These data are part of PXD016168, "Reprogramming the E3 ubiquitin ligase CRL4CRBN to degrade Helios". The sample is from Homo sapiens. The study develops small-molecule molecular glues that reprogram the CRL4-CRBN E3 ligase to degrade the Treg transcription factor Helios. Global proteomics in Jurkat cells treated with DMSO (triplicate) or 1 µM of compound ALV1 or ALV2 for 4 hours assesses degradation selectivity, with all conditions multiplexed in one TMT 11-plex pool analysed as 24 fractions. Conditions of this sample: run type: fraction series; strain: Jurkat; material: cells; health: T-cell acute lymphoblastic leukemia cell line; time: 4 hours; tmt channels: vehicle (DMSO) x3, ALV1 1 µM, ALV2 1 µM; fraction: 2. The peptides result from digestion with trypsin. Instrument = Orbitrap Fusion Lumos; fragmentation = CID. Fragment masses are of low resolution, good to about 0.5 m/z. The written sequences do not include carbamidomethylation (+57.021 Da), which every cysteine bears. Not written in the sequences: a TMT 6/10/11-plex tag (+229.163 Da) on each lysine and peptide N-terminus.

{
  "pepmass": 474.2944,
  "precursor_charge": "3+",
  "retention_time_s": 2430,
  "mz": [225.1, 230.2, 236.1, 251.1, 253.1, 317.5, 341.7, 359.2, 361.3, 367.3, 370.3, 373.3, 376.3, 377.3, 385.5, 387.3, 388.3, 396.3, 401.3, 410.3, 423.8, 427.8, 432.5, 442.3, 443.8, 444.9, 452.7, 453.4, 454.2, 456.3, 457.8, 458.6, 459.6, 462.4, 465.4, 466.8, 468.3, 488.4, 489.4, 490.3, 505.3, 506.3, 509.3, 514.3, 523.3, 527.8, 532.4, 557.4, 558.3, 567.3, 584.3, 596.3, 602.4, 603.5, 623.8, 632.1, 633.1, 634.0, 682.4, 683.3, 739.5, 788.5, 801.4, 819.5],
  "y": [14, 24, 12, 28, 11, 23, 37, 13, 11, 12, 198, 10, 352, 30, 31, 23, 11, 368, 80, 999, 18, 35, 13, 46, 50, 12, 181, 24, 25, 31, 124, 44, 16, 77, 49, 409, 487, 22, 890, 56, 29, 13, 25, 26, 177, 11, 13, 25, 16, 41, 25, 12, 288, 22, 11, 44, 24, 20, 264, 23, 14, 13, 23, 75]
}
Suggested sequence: HSLDHLLK
Estimated probability: 99%
Elemental formula: C59[13C]8H111N15[15N]2O16 | Monoisotopic mass: 1419.8604 Da | Error: +0.7 ppm | Explained intensity: 75% | Bond coverage: 6 of 7 | Measured neutral mass: 1419.861 Da
Assignments:
b5++ 410.3
y2 489.4
precursor-H2O+++ 468.3
b6++ 466.8
y1 376.3
y3 602.4
b4 682.4
y4++ 370.3
b7++ 523.3
b6-H2O++ 457.8
b5 819.5
y2 iso1 490.3
b3 567.3
b4++ 341.7
y5++ 427.8
y1 iso1 377.3
b2 454.2
b4 iso1 683.3
b5-H2O 801.4
y3 iso1 603.5
y4 739.5